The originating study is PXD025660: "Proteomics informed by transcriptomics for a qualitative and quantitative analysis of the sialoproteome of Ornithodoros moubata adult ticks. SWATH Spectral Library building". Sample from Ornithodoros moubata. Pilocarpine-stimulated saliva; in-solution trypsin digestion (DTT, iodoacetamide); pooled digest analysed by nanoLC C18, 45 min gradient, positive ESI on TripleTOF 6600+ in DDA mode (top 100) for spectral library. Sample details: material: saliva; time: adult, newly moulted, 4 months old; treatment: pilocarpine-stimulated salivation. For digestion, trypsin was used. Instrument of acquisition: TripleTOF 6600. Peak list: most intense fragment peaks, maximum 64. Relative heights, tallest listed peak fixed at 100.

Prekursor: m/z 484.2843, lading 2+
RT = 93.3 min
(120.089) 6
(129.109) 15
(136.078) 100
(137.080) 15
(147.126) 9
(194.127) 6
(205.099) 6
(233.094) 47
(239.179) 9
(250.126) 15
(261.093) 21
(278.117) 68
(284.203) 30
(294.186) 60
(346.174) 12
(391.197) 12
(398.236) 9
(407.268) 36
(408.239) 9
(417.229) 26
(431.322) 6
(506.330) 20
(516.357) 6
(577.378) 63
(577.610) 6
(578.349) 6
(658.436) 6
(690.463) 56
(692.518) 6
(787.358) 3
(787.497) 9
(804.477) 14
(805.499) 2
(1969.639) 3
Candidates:
1. YNLAVLFK | 99%
Mods: none
Elemental formula: C48H74N10O11
Calculated mass: 966.5539 Da
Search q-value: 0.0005
From protein: Vitellogenin (Vg, B6ZIV7)
Peak annotations:
| m/z | ion |
|---|---|
| 136.078 | Imm-Y |
| 137.080 | Imm-Y M+1 |
| 250.126 | a2 |
| 261.093 | b2-NH3 |
| 278.117 | b2 |
| 284.203 | int(LAV) |
| 294.186 | y2 |
| 391.197 | b3 |
| 407.268 | y3 |
| 506.330 | y4 |
| 577.378 | y5 |
| 690.463 | y6 |
| 787.497 | y7-NH3 |
| 804.477 | y7 |